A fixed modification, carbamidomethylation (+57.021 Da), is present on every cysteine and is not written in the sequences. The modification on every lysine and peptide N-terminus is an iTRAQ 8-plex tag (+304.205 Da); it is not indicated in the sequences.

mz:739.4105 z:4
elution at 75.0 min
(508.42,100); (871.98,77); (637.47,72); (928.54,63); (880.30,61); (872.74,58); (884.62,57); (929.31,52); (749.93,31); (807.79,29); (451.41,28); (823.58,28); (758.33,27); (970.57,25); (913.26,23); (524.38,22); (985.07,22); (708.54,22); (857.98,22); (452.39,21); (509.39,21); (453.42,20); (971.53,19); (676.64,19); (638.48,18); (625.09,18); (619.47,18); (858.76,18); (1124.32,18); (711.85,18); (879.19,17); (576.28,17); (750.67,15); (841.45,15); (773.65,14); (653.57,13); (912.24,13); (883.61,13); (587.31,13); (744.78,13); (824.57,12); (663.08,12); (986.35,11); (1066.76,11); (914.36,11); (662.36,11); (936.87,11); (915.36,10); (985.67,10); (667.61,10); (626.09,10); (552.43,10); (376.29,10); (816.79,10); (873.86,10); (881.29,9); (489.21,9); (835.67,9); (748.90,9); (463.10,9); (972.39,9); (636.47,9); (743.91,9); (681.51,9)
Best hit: EKVGEVTYVELLM[Dioxidation]DAEGK
Est. probability: 0.90
Mods: dioxidation on M13; Formula: C109[13C]21H216N29[15N]3O42S; Intensity explained: 40%; Bonds covered: 10 of 17; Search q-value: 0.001; Precursor neutral mass: 2953.613 Da; Order taken from the database: E1-T7, Y8-V9
Peaks accounted for:
y2+ 508.42
b10++ 871.98
y3+ 637.47
b11++ 928.54
b9++ 807.79
y1+ 451.41
y5+ 823.58
b12++ 985.07
y4+ 708.54
y2+ isotope 509.39
b7++ 676.64
y3+ isotope 638.48
y3-H2O+ 619.47
b14++ 1124.32
y5+ isotope 824.57
b13++ 1066.76

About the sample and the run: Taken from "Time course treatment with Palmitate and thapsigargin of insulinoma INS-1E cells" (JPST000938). organism=Rattus rattus. Recorded for this sample: material: INS-1E insulinoma cells; strain: INS-1E. The proteins were cleaved with trypsin. Tandem mass spectra were obtained on LTQ Orbitrap Velos by means of CID fragmentation. Fragment masses are of low resolution, good to about 0.5 m/z.